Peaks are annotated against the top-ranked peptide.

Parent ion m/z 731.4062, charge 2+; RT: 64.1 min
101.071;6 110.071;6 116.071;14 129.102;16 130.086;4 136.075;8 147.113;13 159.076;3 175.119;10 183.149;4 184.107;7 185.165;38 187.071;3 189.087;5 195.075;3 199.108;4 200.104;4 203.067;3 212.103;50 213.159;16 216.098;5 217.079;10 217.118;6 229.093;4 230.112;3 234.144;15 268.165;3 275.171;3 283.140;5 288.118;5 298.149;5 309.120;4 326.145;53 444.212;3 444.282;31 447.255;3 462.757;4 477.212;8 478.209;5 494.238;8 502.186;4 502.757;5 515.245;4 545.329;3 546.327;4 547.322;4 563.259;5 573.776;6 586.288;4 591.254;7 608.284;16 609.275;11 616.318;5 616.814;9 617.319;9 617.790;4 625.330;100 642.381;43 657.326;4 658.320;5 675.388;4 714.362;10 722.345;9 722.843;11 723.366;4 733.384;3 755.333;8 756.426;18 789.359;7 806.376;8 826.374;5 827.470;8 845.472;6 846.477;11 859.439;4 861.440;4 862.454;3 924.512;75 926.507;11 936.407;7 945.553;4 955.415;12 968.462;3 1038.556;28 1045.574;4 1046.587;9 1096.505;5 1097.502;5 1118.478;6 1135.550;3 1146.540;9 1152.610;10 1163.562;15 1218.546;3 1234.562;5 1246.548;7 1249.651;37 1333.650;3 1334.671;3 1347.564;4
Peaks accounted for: 129.102 = y1-H2O, 130.086 = y1-NH3, 147.113 = y1, 184.107 = PN-CO internal, 185.165 = a2, 199.108 = PT internal, 212.103 = PN internal, 213.159 = b2, 217.118 = y2-NH3, 229.093 = NN internal, 234.144 = y2, 283.140 = NPA internal, 326.145 = PNN internal, 444.282 = y4, 462.757 = y9^2, 494.238 = PNNPA internal, 545.329 = y5, 616.318 = y12-H2O^2, 616.814 = y12-NH3^2, 617.319 = y12-NH3^2 isotope, 625.330 = y12^2, 642.381 = y6, 756.426 = y7, 924.512 = y9, 1038.556 = y10, 1249.651 = y12
Suggested sequence: LVPNNPANPTPLSK - firm
PTMs: none
Molecular formula: C65H108N18O20
Calculated monoisotopic mass: 1460.7987 Da
Precursor error: -0.6 ppm
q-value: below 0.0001
Order not shown by the fragments: L1-V2, P3-N4, P6-A7, P11-L12

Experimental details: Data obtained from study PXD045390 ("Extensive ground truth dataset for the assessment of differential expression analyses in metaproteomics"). Digest: trypsin. Mass spectrometer: Orbitrap Exploris 480. Fragmentation method: HCD.